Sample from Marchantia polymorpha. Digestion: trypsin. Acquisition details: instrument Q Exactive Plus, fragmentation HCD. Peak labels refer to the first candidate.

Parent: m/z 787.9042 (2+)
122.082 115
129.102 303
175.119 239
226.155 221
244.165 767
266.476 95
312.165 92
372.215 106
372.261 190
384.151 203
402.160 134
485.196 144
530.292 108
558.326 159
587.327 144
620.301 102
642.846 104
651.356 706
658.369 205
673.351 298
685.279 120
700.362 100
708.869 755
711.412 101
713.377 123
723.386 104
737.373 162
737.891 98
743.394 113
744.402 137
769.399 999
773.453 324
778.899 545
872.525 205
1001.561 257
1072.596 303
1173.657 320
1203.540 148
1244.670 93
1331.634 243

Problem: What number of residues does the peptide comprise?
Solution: Number of residues: 16.

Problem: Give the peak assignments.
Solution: {"244.165": "y2", "372.261": "y3", "558.326": "y5", "773.453": "y7", "872.525": "y8", "1001.561": "y9", "1072.596": "y10", "1173.657": "y11", "587.327": "y11++", "1244.670": "y12", "651.356": "y13++", "708.869": "y14++", "737.373": "y15++", "402.160": "b5", "1203.540": "b13", "1331.634": "b14", "129.102": "y1-H2O", "226.155": "y2-H2O", "642.846": "y13-NH3++", "700.362": "y14-NH3++", "384.151": "b5-H2O", "485.196": "b6-H2O", "685.279": "b8-H2O", "778.899": "parent-H2O++"}

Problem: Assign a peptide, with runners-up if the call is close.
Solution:
1. TGN[Deamidated]GATAEVSKGEKPK 99%

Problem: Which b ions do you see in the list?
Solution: b5, b13 and b14.